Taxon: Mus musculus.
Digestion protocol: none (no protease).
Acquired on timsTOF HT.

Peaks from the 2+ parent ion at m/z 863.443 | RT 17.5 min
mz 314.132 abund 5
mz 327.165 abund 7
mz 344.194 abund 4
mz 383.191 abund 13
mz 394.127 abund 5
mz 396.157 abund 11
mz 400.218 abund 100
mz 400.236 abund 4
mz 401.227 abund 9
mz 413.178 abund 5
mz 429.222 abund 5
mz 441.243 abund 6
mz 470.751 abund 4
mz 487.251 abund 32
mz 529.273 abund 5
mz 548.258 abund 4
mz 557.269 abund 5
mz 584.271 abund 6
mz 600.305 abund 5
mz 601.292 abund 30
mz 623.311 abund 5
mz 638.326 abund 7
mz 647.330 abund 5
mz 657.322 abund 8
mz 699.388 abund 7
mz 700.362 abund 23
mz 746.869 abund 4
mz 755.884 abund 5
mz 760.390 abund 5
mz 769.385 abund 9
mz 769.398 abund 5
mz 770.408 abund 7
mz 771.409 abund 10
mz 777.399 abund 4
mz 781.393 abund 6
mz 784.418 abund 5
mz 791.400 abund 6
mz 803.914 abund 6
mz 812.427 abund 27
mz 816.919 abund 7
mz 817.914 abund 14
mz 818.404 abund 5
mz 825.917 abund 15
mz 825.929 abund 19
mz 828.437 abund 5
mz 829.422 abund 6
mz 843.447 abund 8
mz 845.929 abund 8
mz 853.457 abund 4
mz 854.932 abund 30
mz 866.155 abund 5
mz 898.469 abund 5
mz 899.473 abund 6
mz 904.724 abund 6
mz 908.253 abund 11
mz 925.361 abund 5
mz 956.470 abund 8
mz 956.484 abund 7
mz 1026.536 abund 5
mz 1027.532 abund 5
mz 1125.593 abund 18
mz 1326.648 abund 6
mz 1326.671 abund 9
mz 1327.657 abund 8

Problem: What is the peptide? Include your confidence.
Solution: SQKPSEIQQVNSPNLG
Confidence: 0.99

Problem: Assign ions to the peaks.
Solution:
* 327.165 = b3-NH3
* 344.194 = b3
* 383.191 = y4-NH3
* 400.218 = y4
* 413.178 = int. NSPN
* 441.243 = b4
* 487.251 = y5
* 584.271 = y6-NH3
* 601.292 = y6
* 657.322 = b6
* 700.362 = y7
* 760.390 = b14-H2O 2+
* 769.385 = b14 2+
* 770.408 = b7
* 816.919 = b15-H2O 2+
* 825.929 = b15 2+
* 828.437 = y8
* 854.932 = parent-NH3 2+
* 898.469 = b8
* 956.484 = y9
* 1026.536 = b9
* 1027.532 = b9 iso1
* 1125.593 = b10
* 1326.671 = b12

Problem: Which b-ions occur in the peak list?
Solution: b3, b4, b6, b7, b8, b9, b10, b12, b14 and b15.

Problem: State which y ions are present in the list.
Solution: y4, y5, y6, y7, y8 and y9.

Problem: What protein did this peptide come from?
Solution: Palladin (Palld, Q9ET54), residues 585 to 600.